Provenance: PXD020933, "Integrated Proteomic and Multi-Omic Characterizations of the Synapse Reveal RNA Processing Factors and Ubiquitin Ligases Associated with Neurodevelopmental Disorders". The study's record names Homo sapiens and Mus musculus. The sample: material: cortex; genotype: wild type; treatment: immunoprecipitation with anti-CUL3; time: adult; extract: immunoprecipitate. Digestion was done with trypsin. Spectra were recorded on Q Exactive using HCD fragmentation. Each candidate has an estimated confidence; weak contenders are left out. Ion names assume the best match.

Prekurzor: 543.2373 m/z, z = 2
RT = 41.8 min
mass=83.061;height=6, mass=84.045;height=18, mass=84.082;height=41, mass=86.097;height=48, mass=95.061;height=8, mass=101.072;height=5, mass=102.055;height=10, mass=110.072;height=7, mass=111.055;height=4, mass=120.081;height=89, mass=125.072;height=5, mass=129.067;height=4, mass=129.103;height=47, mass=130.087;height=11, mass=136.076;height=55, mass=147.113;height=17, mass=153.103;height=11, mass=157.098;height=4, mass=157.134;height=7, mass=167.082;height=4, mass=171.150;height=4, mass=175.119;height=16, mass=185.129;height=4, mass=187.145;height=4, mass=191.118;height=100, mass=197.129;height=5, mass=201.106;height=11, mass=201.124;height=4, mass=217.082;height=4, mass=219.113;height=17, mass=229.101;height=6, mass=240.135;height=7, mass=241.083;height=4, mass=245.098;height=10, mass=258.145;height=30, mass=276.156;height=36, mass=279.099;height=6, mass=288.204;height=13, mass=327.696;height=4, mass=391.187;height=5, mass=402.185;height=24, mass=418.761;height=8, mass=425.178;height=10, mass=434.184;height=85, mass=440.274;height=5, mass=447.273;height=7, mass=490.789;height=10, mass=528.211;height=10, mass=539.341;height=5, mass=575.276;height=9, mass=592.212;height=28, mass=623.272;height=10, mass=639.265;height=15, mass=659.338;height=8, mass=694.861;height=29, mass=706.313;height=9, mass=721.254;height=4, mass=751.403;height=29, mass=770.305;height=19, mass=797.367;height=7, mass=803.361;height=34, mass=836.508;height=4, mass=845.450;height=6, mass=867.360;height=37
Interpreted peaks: y1 at 147.113, y2 at 276.156, y3 at 391.187, y5 at 639.265, y6 at 770.305, y7 at 867.360, y7^2+ at 434.184, b2 at 219.113, y1-H2O at 129.103, y1-NH3 at 130.087, y2-H2O at 258.145, y6-CH4SO at 706.313, y7-CH4SO at 803.361, y7-CH4SO^2+ at 402.185, y7-H2O^2+ at 425.178, a2 at 191.118, int PM-CO at 201.106, int PM at 229.101, int PMTM[+15.9949]D at 592.212, int PMTM[+15.9949]DE at 721.254, imm E-H2O at 84.045, imm K-NH3 at 84.082, imm E at 102.055, imm F at 120.081
Proposed sequence: AFPMTM[+15.9949]DEK (prob. 0.60); AFPM[+15.9949]TMDEK (prob. 0.40)
Observed mass: 1084.460 Da